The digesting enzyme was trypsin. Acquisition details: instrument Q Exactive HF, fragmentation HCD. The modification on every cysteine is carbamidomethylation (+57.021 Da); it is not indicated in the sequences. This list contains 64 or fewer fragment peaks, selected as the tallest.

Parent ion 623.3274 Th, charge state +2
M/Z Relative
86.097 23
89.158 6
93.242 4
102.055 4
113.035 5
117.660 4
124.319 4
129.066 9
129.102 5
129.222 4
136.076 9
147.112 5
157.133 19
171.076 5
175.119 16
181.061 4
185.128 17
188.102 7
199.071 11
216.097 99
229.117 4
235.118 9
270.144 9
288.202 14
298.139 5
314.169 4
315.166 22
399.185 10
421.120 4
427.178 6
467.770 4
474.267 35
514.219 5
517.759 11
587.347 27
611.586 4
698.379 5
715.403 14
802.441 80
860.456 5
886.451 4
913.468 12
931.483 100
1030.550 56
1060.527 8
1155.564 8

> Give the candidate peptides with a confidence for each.
TNVESQLGEIR [0.99]

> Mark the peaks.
{"y1": 175.119, "y2": 288.202, "y4": 474.267, "y5": 587.347, "y6": 715.403, "y7": 802.441, "y8": 931.483, "y9": 1030.550, "b2": 216.097, "b3": 315.166, "y6-NH3": 698.379, "y8-H2O": 913.468, "b2-NH3": 199.071, "b3-NH3": 298.139, "b4-NH3": 427.178, "b5-NH3": 514.219, "a2": 188.102, "internal-VE": 229.117, "Imm-L/I": 86.097, "Imm-E": 102.055}